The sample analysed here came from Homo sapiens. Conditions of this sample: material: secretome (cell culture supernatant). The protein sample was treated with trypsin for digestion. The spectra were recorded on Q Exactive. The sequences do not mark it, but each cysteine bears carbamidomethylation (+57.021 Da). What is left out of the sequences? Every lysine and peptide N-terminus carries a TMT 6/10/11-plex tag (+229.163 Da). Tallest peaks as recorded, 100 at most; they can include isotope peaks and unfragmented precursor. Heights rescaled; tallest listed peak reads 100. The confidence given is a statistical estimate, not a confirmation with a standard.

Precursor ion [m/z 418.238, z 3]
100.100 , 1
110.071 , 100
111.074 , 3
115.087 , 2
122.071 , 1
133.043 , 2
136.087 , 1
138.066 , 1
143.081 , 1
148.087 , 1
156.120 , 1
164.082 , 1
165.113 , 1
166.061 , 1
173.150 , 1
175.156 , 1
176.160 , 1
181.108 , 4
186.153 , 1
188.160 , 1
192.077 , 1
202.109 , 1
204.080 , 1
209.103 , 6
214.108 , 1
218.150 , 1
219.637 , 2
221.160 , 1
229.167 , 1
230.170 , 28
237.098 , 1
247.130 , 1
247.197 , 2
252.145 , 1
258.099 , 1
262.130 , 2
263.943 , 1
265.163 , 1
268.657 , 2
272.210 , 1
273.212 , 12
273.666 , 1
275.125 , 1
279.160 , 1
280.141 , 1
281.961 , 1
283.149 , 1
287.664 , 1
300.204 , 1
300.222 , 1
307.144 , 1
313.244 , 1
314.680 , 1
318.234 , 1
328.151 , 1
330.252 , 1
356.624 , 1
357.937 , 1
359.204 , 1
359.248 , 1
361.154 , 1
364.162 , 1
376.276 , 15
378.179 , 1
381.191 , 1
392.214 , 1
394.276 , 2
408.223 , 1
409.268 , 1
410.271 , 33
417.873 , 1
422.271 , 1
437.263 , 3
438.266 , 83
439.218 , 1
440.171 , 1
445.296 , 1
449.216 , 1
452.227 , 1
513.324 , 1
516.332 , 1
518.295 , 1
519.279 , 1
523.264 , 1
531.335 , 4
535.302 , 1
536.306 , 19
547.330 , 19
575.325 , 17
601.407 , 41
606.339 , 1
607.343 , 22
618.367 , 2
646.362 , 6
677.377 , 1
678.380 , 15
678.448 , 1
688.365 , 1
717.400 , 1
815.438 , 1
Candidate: AHHAACK
Confidence: firm, 99%
Matched intensity: 81%
Cleavages seen: 5 of 6
From protein: Protein kinase C and casein kinase substrate in neurons protein 2 (PACSIN2, Q9UNF0)
Location: 158-164
Neutral mass: 1251.692 Da
Order not fixed by the main ion series: A1-H2
Peak identities: 110.07 [imm. H], 111.07 [imm. H isotope], 115.09 [internal AA-CO], 133.04 [imm. C(cam)], 143.08 [internal AA], 181.11 [internal HA-CO], 209.10 [internal HA], 219.64 [b2++], 230.17 [intact tag], 247.13 [internal HH-CO], 268.66 [y2++], 273.21 [a1], 275.13 [internal HH], 279.16 [b3-H2O++], 280.14 [internal HAA], 314.68 [b4-H2O++], 359.20 [b5++], 359.25 [y1-NH3], 376.28 [y1], 408.22 [y5++], 410.27 [a2], 438.27 [b2], 439.22 [b6++], 440.17 [internal HAAC], 518.30 [y2-H2O], 519.28 [y2-NH3], 536.31 [y2], 547.33 [a3], 575.33 [b3], 607.34 [y3], 618.37 [a4], 646.36 [b4], 678.38 [y4], 717.40 [b5], 815.44 [y5]